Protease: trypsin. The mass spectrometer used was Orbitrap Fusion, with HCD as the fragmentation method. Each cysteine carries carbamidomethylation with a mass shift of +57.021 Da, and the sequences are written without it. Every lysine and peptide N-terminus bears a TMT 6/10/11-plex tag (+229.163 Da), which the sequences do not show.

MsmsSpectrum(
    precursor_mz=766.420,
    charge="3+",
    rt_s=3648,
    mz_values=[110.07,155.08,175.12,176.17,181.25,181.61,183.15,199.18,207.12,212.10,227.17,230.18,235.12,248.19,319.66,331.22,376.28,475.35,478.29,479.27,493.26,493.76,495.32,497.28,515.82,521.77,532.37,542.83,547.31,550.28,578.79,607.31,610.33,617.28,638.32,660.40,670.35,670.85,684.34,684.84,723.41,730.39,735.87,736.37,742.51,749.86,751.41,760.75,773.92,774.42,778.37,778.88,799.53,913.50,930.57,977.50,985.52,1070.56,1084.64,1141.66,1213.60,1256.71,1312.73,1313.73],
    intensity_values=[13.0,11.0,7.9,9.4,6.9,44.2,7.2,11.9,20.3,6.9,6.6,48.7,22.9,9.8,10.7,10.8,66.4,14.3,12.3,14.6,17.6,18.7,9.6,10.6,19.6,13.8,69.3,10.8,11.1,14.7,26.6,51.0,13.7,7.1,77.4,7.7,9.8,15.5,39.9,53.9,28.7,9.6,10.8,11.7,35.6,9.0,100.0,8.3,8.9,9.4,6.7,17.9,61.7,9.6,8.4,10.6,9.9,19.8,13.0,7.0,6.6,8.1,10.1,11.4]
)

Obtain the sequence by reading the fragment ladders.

Precursor neutral mass is 2296.238 Da (m/z 766.420, charge state 3+).

With water plus a proton (19.018) as the starting point, the y ladder from the C-terminus reads:
y1 376.28: +357.26 = K(+229.16)
y2 475.35: +99.07 = V
y3 532.37: +57.02 = G
y5 742.51: +210.14 = a gap that could be L/I + P
y6 799.53: +57.02 = G
y7 930.57: +131.04 = M
y9 1084.64: +154.07 = a gap that could be G + P
y10 1141.66: +57.02 = G
y ion 1312.73: +171.07 = a gap that could be G + N
Beyond the last y ion, up to the whole peptide (MH+): 984.52 = an unresolved gap

b ladder from the N-terminus, baseline proton = 1.007:
b1 331.22: +330.21 = T with the terminal +229.16
b2 478.29: +147.07 = F
b3 638.32: +160.03 = C(+57.02)
b4 751.41: +113.09 = L/I
b6 985.52: +234.11 = a gap that could be A + Y, or F + S, or H + P
b ion 1213.60: +228.08 = a gap that could be M + P, or N + N

These steps get as far as TFCL[gap 234.11][gap 171.07]G[gap 154.07]MG[gap 210.14]GVK, leaving the gaps open. I and L are not distinguished.

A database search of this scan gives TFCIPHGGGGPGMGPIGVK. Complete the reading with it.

PH weighs 234.112, for the gap of 234.11.
GGG weighs 171.064, for the gap of 171.07.
PG weighs 154.074, for the gap of 154.07.
PI weighs 210.137, for the gap of 210.14.
Calculated mass 2296.223 Da; observed 2296.238 Da.

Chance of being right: 99%
Fragment ions: 376.28 -> y1 | 475.35 -> y2 | 532.37 -> y3 | 742.51 -> y5 | 799.53 -> y6 | 930.57 -> y7 | 1084.64 -> y9 | 542.83 -> y9 2+ | 1141.66 -> y10 | 1312.73 -> y13 | 773.92 -> y15 2+ | 331.22 -> b1 | 478.29 -> b2 | 638.32 -> b3 | 751.41 -> b4 | 985.52 -> b6 | 493.26 -> b6 2+ | 521.77 -> b7 2+ | 550.28 -> b8 2+ | 578.79 -> b9 2+ | 1213.60 -> b10 | 607.31 -> b10 2+ | 684.34 -> b12 2+ | 749.86 -> b13 2+ | 778.37 -> b14 2+ | 610.33 -> a3 | 723.41 -> a4 | 760.75 -> precursor-NH3 3+ | 155.08 -> int. GP | 207.12 -> int. PH-CO | 212.10 -> int. GGP | 235.12 -> int. PH | 110.07 -> H immonium | 493.76 -> b6 2+ isotope | 684.84 -> b12 2+ isotope | 774.42 -> y15 2+ isotope | 1313.73 -> y13 isotope